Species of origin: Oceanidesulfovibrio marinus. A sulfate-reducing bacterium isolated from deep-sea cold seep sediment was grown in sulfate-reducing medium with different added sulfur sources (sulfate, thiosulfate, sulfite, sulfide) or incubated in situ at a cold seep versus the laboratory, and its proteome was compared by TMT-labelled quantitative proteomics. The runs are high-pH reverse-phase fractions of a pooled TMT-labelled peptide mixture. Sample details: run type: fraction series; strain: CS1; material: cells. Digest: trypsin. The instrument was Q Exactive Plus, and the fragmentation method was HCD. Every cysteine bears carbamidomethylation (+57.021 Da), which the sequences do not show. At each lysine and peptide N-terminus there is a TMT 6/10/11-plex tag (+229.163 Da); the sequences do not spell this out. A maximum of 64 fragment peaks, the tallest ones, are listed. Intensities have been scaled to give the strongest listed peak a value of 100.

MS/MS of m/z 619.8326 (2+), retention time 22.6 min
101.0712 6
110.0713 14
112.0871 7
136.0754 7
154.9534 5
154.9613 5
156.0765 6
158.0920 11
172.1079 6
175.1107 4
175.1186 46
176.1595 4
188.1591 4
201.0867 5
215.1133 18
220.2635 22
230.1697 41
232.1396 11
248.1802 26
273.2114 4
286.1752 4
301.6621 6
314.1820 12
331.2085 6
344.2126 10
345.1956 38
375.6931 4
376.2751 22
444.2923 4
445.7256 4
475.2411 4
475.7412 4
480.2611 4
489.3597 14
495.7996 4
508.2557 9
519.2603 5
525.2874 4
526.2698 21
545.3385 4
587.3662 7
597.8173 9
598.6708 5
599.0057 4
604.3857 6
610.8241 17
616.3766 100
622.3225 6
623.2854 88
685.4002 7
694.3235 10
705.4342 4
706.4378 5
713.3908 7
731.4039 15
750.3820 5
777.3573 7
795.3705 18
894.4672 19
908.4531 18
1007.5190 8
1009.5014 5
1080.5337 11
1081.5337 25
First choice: DYN(+0.98)ATIVGR
Probability correct: 0.99
Close rivals: none
Modifications: deamidation on N3
Chemical formula: C51[13C]4H88N13[15N]O18
Error: +0.1 ppm
Share of listed intensity explained: 63%
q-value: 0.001
From protein: Probable periplasmic serine endoprotease DegP-like (DQK91_11640, A0A6P1ZI47)
Neutral mass: 1237.651 Da
Identified fragments: imm. R-NH3 112.0871, imm. Y 136.0754, y1-NH3 158.0920, y1 175.1186, y2-NH3 215.1133, whole tag 230.1697, y2 232.1396, ATI internal 286.1752, y3-NH3 314.1820, y3 331.2085, b1 345.1956, y4 444.2923, a2 480.2611, b2 508.2557, y5 545.3385, prec-H2O(2+) 610.8241, y6 616.3766, b3 623.2854, b4 694.3235, y7-H2O 713.3908, y7 731.4039, b5-H2O 777.3573, b5 795.3705, y8 894.4672, b6 908.4531, b7 1007.5190